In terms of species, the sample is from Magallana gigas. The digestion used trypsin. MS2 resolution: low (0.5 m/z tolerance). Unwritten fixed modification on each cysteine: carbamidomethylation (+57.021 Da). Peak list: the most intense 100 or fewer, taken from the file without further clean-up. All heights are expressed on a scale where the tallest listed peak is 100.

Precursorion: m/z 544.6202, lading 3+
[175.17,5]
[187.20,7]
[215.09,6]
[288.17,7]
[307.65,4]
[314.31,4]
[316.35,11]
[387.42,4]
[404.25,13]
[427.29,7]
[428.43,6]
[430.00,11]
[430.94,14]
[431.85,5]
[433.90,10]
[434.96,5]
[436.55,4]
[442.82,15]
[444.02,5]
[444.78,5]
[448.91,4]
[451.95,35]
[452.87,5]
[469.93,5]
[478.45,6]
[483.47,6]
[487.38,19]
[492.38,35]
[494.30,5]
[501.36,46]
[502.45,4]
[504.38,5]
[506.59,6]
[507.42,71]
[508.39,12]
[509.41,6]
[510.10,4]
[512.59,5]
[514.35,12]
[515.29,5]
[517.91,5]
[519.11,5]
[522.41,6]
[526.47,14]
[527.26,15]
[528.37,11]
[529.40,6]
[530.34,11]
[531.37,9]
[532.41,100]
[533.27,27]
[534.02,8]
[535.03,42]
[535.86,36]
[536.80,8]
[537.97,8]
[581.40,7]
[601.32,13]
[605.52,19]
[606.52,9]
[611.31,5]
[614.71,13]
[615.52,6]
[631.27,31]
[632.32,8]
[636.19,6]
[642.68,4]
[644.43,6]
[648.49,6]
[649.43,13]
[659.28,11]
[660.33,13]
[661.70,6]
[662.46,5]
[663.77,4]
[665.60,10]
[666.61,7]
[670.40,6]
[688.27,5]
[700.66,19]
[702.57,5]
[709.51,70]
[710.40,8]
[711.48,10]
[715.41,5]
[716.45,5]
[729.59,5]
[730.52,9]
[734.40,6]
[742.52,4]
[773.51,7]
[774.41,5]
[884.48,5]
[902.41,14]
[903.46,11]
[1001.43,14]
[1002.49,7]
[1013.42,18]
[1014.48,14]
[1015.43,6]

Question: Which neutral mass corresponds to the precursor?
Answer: Take the m/z, subtract 1.00728, multiply what remains by 3, and you get 1630.839 Da.

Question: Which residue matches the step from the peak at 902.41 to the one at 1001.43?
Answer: The residue matching the gap of 99.02 is valine (V), residue mass 99.07.

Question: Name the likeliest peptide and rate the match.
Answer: TLTSHFSQVVQTQR
Conf.: secure
Competing matches: none in contention

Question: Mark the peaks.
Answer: 175.17 = y1 | 187.20 = a2 | 215.09 = b2 | 288.17 = a3 | 316.35 = y5++ or b3 | 404.25 = y3 | 430.00 = y7++ | 442.82 = b8-H2O++ | 451.95 = b8++ | 492.38 = b9-H2O++ | 501.36 = b9++ | 514.35 = y4-H2O | 532.41 = y4 | 533.27 = y4 iso1 | 614.71 = b11++ | 631.27 = y5 | 632.32 = y5 iso1 | 659.28 = y11++ or a6 | 665.60 = b12++ | 709.51 = y12++ | 730.52 = y6 | 902.41 = b8 | 1001.43 = b9 | 1002.49 = b9 iso1

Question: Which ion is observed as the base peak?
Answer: m/z 532.41 is due to y4, that is, the last 4 residues (QTQR), charge 1+.

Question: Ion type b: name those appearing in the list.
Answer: b2, b8, b9, b11 and b12.

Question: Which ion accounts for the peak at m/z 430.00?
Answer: m/z 430.00 is y7++: the last 7 residues (QVVQTQR), charge 2+.

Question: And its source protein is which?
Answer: Arfaptin-1 (CGI_10015712, K1QZB0), residues 736 to 749 (other genes whose proteins hold it: 3).